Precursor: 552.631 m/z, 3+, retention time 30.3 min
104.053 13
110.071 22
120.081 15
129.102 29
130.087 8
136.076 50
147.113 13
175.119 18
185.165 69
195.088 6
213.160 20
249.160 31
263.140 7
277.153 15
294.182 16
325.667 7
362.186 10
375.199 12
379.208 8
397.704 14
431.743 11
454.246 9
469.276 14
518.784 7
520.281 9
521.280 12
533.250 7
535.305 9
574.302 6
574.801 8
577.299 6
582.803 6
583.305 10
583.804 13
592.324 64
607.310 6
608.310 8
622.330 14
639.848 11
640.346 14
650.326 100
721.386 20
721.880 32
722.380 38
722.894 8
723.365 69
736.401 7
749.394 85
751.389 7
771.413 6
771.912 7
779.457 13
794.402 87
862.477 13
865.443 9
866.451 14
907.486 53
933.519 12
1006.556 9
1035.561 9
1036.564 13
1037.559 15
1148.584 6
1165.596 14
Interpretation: HGALGDVVLAMGTMKR
Confidence in the match: 0.99
PTMs: none
Formula: C70H122N22O20S2
Calculated monoisotopic mass: 1654.8647 Da
Bond coverage: 9 of 15
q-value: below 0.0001
Protein match: Glycosyl transferase family 9 (Amuc_0755, B2UQ56)
Residues: 11-26
Organism: Akkermansia muciniphila
Order taken from the database: H1-G2, A3-L4, G5-V7, T13-K15
Peak assignments:
* 175.119 = y1 +R
* 535.305 = y4 +TMK
* 592.324 = y5 +G
* 723.365 = y6 +M
* 362.186 = y6++
* 794.402 = y7 +A
* 397.704 = y7++
* 907.486 = y8 +L
* 454.246 = y8++
* 1006.556 = y9 +V
* 195.088 = b2 +HG
* 379.208 = b4 +AL
* 650.326 = b7 +GDV
* 325.667 = b7++
* 749.394 = b8 +V
* 375.199 = b8++
* 862.477 = b9 +L
* 431.743 = b9++
* 933.519 = b10 +A
* 751.389 = y15-NH3++
* 533.250 = b6-H2O
* 622.330 = a7
* 185.165 = VL-CO internal
* 213.160 = VL internal
* 104.053 = imm M
* 110.071 = imm H

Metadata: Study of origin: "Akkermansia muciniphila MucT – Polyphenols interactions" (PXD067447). Material from Akkermansia muciniphila ATCC BAA-835 was analysed. Experimental condition: strain: MucT (ATCC BAA-835); material: cells; medium: basal medium; treatment: vehicle control; time: 12 h. Proteolysis: trypsin. The instrument in this experiment was Orbitrap Exploris 480; ions were fragmented by HCD.